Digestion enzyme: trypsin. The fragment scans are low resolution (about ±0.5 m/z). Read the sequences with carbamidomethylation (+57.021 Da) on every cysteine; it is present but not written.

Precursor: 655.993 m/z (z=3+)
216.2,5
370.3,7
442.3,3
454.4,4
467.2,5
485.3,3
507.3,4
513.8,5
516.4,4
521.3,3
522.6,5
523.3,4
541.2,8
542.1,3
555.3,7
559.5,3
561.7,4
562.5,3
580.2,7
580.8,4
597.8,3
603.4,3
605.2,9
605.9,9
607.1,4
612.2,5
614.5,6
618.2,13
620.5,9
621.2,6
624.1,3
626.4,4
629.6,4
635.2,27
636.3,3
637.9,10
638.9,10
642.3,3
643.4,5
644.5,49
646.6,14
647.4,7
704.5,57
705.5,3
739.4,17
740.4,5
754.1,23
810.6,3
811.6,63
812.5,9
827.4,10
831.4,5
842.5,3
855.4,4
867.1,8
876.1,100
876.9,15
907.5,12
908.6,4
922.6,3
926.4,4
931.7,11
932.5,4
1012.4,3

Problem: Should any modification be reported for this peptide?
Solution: None.

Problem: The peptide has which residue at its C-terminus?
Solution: Arginine, written R.

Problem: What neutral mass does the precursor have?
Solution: Computed: 1964.957 Da. Method: (m/z − 1.00728) × 3.

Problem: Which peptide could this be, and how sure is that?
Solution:
#1 NTEDVTFDHPAPSAPLVR | 99%

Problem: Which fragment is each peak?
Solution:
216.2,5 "b2"
370.3,7 "n/a"
442.3,3 "n/a"
454.4,4 "y9++"
467.2,5 "n/a"
485.3,3 "n/a"
507.3,4 "n/a"
513.8,5 "n/a"
516.4,4 "n/a"
521.3,3 "n/a"
522.6,5 "n/a"
523.3,4 "n/a"
541.2,8 "b5-H2O"
542.1,3 "n/a"
555.3,7 "y5"
559.5,3 "n/a"
561.7,4 "n/a"
562.5,3 "n/a"
580.2,7 "n/a"
580.8,4 "n/a"
597.8,3 "n/a"
603.4,3 "n/a"
605.2,9 "b11-H2O++"
605.9,9 "n/a"
607.1,4 "n/a"
612.2,5 "n/a"
614.5,6 "b11++"
618.2,13 "y17+++"
620.5,9 "n/a"
621.2,6 "n/a"
624.1,3 "n/a"
626.4,4 "n/a"
629.6,4 "n/a"
635.2,27 "n/a"
636.3,3 "n/a"
637.9,10 "n/a"
638.9,10 "n/a"
642.3,3 "n/a"
643.4,5 "n/a"
644.5,49 "n/a"
646.6,14 "n/a"
647.4,7 "n/a"
704.5,57 "y13++"
705.5,3 "n/a"
739.4,17 "y7"
740.4,5 "y7 isotope"
754.1,23 "y14++"
810.6,3 "n/a"
811.6,63 "y15++"
812.5,9 "n/a"
827.4,10 "n/a"
831.4,5 "n/a"
842.5,3 "n/a"
855.4,4 "n/a"
867.1,8 "n/a"
876.1,100 "y16++"
876.9,15 "n/a"
907.5,12 "y9"
908.6,4 "y9 isotope"
922.6,3 "n/a"
926.4,4 "y17++"
931.7,11 "n/a"
932.5,4 "n/a"
1012.4,3 "n/a"

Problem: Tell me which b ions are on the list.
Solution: b2 and b11.

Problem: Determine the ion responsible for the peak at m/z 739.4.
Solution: The signal at m/z 739.4 corresponds to y7, namely the last 7 residues (PSAPLVR), charge 1+.

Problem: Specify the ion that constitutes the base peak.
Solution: The ion at m/z 876.1 is y16++, corresponding to the last 16 residues (EDVTFDHPAPSAPLVR), charge 2+.